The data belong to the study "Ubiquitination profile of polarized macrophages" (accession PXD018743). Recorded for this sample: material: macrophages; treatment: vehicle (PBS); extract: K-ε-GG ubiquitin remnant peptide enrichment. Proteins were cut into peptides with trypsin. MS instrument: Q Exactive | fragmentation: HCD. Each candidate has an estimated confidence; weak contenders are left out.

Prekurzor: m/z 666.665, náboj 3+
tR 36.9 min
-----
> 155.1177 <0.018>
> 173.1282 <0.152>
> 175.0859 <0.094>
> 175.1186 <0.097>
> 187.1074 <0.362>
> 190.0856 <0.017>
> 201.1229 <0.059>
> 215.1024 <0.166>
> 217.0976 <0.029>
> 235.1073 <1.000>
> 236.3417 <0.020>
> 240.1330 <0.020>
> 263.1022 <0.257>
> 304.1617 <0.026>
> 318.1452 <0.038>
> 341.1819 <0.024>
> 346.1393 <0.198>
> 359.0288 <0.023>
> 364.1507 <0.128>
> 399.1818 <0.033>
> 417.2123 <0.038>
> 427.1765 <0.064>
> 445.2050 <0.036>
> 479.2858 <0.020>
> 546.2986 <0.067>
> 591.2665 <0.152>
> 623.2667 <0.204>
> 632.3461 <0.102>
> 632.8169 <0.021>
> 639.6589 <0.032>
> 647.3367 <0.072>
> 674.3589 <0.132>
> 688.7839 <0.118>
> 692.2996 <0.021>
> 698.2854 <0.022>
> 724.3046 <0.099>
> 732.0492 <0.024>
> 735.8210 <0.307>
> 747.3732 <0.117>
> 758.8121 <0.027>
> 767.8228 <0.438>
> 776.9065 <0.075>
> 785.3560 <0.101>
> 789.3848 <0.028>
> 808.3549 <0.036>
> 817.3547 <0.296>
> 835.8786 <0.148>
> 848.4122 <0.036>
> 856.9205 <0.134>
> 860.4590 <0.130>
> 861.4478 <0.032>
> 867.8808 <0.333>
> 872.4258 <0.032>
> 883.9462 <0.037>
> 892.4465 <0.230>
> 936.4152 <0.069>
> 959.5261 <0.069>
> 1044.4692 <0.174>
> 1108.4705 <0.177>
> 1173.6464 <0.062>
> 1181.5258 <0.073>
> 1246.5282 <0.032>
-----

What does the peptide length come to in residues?
Residue count: 17.

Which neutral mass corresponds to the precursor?
1996.973 Da, from (m/z − 1.00728) × 3.

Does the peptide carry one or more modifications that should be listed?
Yes. To be listed: carbamidomethylation on C4 and a diglycine remnant of ubiquitin on K16.

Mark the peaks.
y1 at 175.1186 | a2 at 187.1074 | b2 at 215.1024 | y4 at 632.3461 | y5 at 747.3732 | y13++ at 776.9065 | y14-NH3++ at 848.4122 | y14++ at 856.9205 | y6 at 860.4590 | y15++ at 892.4465 | y7 at 959.5261 | y9 at 1173.6464

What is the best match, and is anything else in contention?
DVAC[+57.0215]GANHTLVLDSQK[+114.0429]R (prob. 0.99)

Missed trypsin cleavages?
Missed sites: 0.

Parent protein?
Protein RCC2 (Rcc2, Q8BK67), residues 332 to 348.

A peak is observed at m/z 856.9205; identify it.
What appears at m/z 856.9205 is y14++, namely the last 14 residues (CGANHTLVLDSQKR), charge 2+.